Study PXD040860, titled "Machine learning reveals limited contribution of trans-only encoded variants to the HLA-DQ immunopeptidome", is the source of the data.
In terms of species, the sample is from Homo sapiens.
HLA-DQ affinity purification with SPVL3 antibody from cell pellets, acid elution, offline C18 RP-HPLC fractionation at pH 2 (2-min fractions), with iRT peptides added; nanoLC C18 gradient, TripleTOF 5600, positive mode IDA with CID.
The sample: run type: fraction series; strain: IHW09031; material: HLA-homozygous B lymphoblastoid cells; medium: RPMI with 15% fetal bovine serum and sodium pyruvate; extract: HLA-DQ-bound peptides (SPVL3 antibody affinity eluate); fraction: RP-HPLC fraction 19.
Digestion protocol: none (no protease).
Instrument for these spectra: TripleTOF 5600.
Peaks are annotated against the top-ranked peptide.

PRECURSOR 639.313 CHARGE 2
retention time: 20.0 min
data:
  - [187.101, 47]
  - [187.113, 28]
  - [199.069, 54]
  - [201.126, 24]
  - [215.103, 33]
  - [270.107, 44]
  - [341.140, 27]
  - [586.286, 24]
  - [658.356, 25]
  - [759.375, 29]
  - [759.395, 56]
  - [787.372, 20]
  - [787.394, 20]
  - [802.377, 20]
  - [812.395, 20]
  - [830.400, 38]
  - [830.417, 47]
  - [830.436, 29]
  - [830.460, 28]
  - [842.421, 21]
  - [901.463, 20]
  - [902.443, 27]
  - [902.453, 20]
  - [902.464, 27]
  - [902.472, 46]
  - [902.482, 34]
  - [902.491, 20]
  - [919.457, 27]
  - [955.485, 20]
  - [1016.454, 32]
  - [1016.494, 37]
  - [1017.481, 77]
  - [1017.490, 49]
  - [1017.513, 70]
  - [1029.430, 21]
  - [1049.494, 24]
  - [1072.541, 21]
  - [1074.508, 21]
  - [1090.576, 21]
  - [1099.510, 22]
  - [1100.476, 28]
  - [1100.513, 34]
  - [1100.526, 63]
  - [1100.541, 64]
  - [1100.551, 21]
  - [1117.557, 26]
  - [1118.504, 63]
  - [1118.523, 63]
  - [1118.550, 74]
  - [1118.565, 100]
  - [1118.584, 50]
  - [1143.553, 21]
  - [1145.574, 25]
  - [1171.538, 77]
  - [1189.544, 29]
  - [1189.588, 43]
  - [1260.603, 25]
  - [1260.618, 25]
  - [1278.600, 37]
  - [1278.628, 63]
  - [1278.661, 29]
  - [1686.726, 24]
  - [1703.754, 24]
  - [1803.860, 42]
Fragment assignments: y(10) at 1049.494, b(5) at 658.356, b(6) +T at 759.375, b(7) +A at 830.417, b(8) +A at 901.463, b(9) +D at 1016.494, b(10) +T at 1117.557, y(11)-NH3 at 1145.574, b(7)-H2O at 812.395, b(10)-H2O at 1099.510, b(10)-NH3 at 1100.513, b(11)-NH3 at 1171.538, b(11)-NH3++ at 586.286, a(2) at 201.126, b(8) isotope at 902.453
Top candidate: DLRSWTAADTAA (99%)
PTMs: none; Formula: C54H84N16O20; Calculated mass: 1276.6048 Da; Share of listed intensity explained: 20%; Observed mass: 1276.611 Da; Order taken from the database: D1-L2, R3-W5